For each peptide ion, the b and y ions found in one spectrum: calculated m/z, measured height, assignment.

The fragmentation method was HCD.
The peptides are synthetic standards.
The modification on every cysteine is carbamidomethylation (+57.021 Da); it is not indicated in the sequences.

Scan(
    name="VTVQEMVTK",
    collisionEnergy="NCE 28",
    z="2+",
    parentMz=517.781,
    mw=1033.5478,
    peaks=[(147.113,8,"y1"),(201.123,47,"b2"),(248.160,12,"y2"),(347.229,8,"y3"),(368.189,3,"y6++"),(417.723,20,"y7++"),(468.247,6,"y8++"),(478.269,10,"y4"),(557.293,2,"b5"),(607.312,30,"y5"),(688.333,5,"b6"),(735.371,74,"y6"),(834.439,100,"y7"),(935.487,52,"y8")]
)

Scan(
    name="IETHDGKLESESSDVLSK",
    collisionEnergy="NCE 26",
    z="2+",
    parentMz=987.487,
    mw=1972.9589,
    peaks=[(234.145,50,"y2"),(347.229,50,"y3"),(446.297,25,"y4"),(596.267,50,"b5"),(764.842,50,"b14++"),(781.384,25,"b7"),(814.376,50,"b15++"),(815.900,50,"y15++"),(866.423,100,"y16++"),(870.918,50,"b16++"),(914.434,50,"b17++"),(1023.511,25,"b9"),(1080.505,25,"y10"),(1193.590,50,"y11"),(1378.706,50,"y13"),(1493.733,25,"y14"),(1627.745,25,"b15")]
)

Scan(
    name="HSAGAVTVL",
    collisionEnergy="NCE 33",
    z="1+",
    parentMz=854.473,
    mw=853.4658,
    peaks=[(225.098,66,"b2"),(231.170,2,"y2"),(296.135,20,"b3"),(353.157,21,"b4"),(424.194,100,"b5"),(523.262,95,"b6"),(624.310,43,"b7"),(723.378,36,"b8")]
)

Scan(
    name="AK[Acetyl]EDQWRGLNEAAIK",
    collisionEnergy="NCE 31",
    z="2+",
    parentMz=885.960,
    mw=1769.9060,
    peaks=[(147.113,69,"y1"),(242.150,75,"b2"),(260.197,61,"y2"),(331.234,44,"y3"),(371.193,8,"b3"),(402.271,33,"y4"),(507.244,6,"b8++"),(620.807,32,"b10++"),(643.354,41,"y11++"),(685.328,80,"b11++"),(700.868,19,"y12++"),(720.847,54,"b12++"),(756.365,37,"b13++"),(765.389,7,"y13++"),(815.462,7,"y8"),(956.458,22,"b7"),(1126.564,36,"b9"),(1157.643,10,"y10"),(1240.607,11,"b10"),(1369.650,44,"b11"),(1440.687,32,"b12"),(1511.724,100,"b13"),(1529.771,11,"y13"),(1624.808,20,"b14")]
)

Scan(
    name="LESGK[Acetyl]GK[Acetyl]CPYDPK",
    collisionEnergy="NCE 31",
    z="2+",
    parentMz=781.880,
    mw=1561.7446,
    peaks=[(147.113,6,"y1"),(243.134,21,"b2"),(244.166,100,"y2"),(330.166,3,"b3"),(359.193,9,"y3"),(522.256,2,"y4"),(557.293,5,"b5"),(588.790,5,"y9++"),(614.314,2,"b6"),(617.300,3,"y10++"),(619.309,35,"y5"),(660.816,3,"y11++"),(779.339,25,"y6"),(784.420,6,"b7"),(944.451,6,"b8"),(949.445,8,"y7"),(1006.466,41,"y8"),(1176.572,4,"y9"),(1233.593,7,"y10"),(1319.594,4,"b11"),(1320.625,16,"y11")]
)